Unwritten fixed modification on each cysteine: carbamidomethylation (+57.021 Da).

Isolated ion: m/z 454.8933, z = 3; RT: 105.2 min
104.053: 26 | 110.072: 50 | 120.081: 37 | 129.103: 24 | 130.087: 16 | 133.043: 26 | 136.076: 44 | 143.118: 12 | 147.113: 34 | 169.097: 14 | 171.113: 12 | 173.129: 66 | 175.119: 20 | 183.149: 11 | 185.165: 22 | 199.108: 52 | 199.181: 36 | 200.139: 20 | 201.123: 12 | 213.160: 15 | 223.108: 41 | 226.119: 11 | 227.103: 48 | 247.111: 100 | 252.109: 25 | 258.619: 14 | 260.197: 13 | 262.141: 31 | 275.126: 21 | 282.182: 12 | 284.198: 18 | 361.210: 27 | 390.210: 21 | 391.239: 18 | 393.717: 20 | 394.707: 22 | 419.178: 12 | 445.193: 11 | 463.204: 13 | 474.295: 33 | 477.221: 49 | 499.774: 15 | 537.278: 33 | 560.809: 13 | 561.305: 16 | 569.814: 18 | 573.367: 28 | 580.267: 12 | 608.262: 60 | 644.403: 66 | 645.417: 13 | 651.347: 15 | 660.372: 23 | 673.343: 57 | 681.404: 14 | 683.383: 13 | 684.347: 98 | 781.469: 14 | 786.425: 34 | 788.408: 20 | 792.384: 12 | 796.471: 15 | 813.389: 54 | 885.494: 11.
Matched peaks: 247.11 is y2+, 275.13 is b2+, 463.20 is b4+, 673.34 is b6+, 786.43 is b7+, 393.72 is b7++, 885.49 is b8+, 445.19 is b4-H2O+, 104.05 is imm. M, 110.07 is imm. H, 133.04 is imm. C(cam)
Proposed peptides:
#1 HHSTPLIVCAPM [0.99]
Calculated monoisotopic mass: 1361.6584 Da; Precursor mass error: -0.3 ppm; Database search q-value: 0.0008; Precursor neutral mass: 1361.658 Da; Order not shown by the fragments: S3-T4, P5-L6, C9-A10, P11-M12

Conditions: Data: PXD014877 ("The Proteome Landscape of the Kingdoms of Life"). Conditions of this sample: organism: Gallus gallus; fraction: high-pH fraction 7. enzyme=trypsin. Measured on Q Exactive (HCD).